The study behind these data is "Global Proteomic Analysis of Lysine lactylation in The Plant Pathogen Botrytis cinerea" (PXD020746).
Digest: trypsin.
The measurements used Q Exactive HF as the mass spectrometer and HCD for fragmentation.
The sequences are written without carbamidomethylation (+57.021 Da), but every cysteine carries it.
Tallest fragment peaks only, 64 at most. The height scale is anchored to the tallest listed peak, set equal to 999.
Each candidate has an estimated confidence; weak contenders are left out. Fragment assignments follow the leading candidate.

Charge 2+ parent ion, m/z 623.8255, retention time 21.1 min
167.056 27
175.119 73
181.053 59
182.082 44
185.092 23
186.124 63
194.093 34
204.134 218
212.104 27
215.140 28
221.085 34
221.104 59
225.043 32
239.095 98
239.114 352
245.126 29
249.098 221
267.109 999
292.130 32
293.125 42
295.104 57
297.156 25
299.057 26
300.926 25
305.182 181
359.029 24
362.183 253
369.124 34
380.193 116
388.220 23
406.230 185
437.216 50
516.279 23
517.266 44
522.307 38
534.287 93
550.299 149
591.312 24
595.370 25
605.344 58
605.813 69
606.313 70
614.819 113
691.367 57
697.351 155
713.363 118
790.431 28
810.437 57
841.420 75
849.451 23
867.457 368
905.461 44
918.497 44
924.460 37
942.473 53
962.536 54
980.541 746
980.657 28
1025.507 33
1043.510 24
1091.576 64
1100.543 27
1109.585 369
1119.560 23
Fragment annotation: {"204.134": "y2", "305.182": "y3", "406.230": "y4", "534.287": "y5", "697.351": "y6", "810.437": "y7", "867.457": "y8", "980.541": "y9", "1109.585": "y10", "267.109": "b2", "380.193": "b3", "437.216": "b4", "550.299": "b5", "713.363": "b6", "841.420": "b7", "942.473": "b8", "1043.510": "b9", "1100.543": "b10", "186.124": "y2-H2O", "388.220": "y4-H2O", "516.279": "y5-H2O", "517.266": "y5-NH3", "849.451": "y8-H2O", "962.536": "y9-H2O", "1091.576": "y10-H2O", "249.098": "b2-H2O", "362.183": "b3-H2O", "924.460": "b8-H2O", "1025.507": "b9-H2O", "239.114": "a2", "522.307": "a5", "614.819": "precursor-H2O 2+", "292.130": "int YQ"}
Potential peptides:
1. HELGLYQTTGK: 99%
PTMs: none | Cleavages seen: 10 of 10 | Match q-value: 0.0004 | Precursor neutral mass: 1245.636 Da